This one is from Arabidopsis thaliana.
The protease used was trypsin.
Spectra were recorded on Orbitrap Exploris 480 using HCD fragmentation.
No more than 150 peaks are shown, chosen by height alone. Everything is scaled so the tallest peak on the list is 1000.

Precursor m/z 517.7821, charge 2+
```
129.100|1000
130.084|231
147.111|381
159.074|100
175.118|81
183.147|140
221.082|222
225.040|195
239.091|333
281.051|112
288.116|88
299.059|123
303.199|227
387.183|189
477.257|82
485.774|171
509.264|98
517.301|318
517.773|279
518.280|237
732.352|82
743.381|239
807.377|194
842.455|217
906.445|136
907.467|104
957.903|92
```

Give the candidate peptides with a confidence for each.
KVEM[Oxidation]LDGVK
Posterior probability: 0.99
Also possible: none in contention

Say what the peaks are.
y1-H2O	129.10
y1-NH3	130.08
y1	147.11
y3	303.20
precursor-CH4SO++	485.77
precursor-NH3++	509.26
precursor++	517.77
precursor++ 13C	518.28
b6	732.35
y7-CH4SO	743.38
y7	807.38
y8-CH4SO	842.46
y8	906.45

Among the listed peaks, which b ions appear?
b6.

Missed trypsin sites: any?
Total missed: 1 (after K1).